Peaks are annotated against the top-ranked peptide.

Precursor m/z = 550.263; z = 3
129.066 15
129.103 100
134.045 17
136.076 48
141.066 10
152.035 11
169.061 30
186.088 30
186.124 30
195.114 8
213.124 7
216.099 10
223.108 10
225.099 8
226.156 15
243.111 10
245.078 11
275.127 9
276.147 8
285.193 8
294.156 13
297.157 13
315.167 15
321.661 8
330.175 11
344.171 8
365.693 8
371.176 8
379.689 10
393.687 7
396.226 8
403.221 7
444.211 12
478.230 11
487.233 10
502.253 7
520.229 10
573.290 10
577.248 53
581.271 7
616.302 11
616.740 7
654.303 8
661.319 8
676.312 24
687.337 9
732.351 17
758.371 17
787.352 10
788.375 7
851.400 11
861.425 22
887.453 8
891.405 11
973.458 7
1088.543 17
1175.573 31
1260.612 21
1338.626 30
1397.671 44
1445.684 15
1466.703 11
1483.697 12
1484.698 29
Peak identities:
mz,ion
577.248,y5
186.088,b2
169.061,b2-NH3
676.312,y6
758.371,b8
732.351,y14 2+
134.045,y1
1445.684,y14-H2O
315.167,internal-SQV
297.157,internal-SQV-H2O
294.156,internal-GVH
444.211,internal-GKEE
245.078,y2-H2O
891.405,y8
616.302,b6
478.230,b10-H2O 2+
487.233,b10 2+
520.229,y4
243.111,b3
787.352,y7-NH3
379.689,b8 2+
687.337,b7
344.171,b7 2+
654.303,y12 2+
371.176,b8-NH3 2+
225.099,b3-H2O
285.193,internal-VGK
393.687,y7-H2O 2+
973.458,b10
Ranked matches:
#1 GQGVHHAASQVGKEED (99%)
Mods: none
Matched intensity: 41%
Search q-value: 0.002
Protein match: Suprabasin (SBSN, Q6UWP8)
Location: 387-402
Order not fixed by the main ion series: G1-Q2, S9-Q10, K13-E15

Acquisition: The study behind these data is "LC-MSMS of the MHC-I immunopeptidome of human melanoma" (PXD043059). Sample species: Homo sapiens. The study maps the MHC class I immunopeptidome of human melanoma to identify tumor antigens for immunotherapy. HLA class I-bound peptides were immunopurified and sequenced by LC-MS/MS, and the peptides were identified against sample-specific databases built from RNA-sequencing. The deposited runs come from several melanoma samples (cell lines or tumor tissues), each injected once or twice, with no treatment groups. Recorded for this sample: extract: MHC class I immunoprecipitated peptides. Proteolytic digestion was not part of the sample preparation. Acquisition was done on orbitrap.